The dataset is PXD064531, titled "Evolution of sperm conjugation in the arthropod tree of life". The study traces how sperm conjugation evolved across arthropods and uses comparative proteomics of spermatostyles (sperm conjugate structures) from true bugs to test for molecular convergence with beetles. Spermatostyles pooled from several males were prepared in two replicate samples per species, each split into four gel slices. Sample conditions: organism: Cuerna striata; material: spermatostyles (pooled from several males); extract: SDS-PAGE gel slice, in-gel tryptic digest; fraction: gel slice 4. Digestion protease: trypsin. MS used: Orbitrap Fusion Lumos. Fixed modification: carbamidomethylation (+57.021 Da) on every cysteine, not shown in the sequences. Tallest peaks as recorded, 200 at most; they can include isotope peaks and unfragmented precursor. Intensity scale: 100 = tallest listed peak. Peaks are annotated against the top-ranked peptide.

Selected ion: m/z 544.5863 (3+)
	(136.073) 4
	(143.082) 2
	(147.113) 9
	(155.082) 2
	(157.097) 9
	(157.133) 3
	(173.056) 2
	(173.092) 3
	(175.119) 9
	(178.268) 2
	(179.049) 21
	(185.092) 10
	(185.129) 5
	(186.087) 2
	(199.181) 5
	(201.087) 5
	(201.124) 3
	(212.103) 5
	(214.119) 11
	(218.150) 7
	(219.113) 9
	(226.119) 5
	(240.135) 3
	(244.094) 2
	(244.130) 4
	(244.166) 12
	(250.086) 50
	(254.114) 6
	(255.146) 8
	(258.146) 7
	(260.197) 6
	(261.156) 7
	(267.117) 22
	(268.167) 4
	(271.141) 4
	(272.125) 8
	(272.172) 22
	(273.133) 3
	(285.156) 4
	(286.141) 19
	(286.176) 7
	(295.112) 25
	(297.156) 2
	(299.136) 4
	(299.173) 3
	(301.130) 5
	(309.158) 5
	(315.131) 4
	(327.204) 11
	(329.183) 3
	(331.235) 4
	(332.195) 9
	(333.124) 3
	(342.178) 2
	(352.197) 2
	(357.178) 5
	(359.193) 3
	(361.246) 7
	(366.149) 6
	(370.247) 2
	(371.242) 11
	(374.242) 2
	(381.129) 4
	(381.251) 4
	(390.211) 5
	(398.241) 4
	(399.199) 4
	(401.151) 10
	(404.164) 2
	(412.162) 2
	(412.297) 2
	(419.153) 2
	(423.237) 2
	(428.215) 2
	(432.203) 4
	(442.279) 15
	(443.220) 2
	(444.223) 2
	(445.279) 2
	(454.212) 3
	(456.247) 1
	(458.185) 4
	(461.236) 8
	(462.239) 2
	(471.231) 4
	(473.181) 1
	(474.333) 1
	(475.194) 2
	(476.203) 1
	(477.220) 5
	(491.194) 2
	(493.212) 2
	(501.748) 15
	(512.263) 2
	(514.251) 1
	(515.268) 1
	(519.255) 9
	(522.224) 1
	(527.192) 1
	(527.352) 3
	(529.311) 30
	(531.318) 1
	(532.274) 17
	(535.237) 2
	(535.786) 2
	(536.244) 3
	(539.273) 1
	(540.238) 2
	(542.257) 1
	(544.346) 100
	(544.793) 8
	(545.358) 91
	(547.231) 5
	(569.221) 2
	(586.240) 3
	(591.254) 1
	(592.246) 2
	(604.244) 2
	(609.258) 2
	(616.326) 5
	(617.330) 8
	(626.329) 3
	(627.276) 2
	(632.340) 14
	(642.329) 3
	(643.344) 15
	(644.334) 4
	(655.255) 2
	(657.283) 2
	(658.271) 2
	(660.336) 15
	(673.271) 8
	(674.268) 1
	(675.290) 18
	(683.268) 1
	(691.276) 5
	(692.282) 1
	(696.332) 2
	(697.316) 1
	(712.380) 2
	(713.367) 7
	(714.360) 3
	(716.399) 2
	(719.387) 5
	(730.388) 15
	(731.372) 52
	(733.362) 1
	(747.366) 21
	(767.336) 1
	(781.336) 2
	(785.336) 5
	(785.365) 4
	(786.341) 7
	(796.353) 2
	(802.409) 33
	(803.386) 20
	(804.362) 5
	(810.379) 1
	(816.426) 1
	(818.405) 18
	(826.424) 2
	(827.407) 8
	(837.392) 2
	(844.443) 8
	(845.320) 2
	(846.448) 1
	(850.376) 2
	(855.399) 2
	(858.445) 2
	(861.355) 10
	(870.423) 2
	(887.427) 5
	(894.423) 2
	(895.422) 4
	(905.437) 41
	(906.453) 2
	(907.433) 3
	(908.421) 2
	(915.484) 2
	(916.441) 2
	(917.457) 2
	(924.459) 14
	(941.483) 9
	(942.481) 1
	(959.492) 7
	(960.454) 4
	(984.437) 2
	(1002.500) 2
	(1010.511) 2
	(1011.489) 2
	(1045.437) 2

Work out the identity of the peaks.
175.119 is y1 +R, 272.172 is y2 +P, 371.242 is y3 +V, 442.279 is y4 +A, 529.311 is y5 +S, 730.388 is y7 +SN, 941.483 is y9 +PN, 454.212 is y13^3+, 201.087 is b2 +EA, 272.125 is b3 +A, 604.244 is b6 +M(ox)GQ, 691.276 is b7 +S, 255.146 is y2-NH3, 626.329 is y6-NH3, 712.380 is y7-H2O, 713.367 is y7-NH3, 826.424 is y8-H2O, 827.407 is y8-NH3, 924.459 is y9-NH3, 1010.511 is y10-H2O, 1011.489 is y10-NH3, 254.114 is b3-H2O, 401.151 is b4-H2O, 627.276 is b7-CH4SO, 173.092 is a2, 244.130 is a3, 240.135 is internal SAV-H2O, 258.146 is internal SAV, 268.167 is internal AVP, 299.136 is internal SPN, 333.124 is internal M(ox)GQ, 404.164 is internal AM(ox)GQ, 692.282 is b7 M+1, 942.481 is y9 M+1

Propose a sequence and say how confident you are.
1. EAAM(ox)GQSPNSNSAVPR | secure, 99%
Further peaks fit a co-eluting peptide: GDIAAQAEANK (2+), giving 147.113 is y1, 173.056 is b2, 261.156 is y2, 286.141 is b3, 332.195 is y3, 357.178 is b4, 428.215 is b5, 461.236 is y4, 532.274 is y5, 660.336 is y6, 731.372 is y7, 802.409 is y8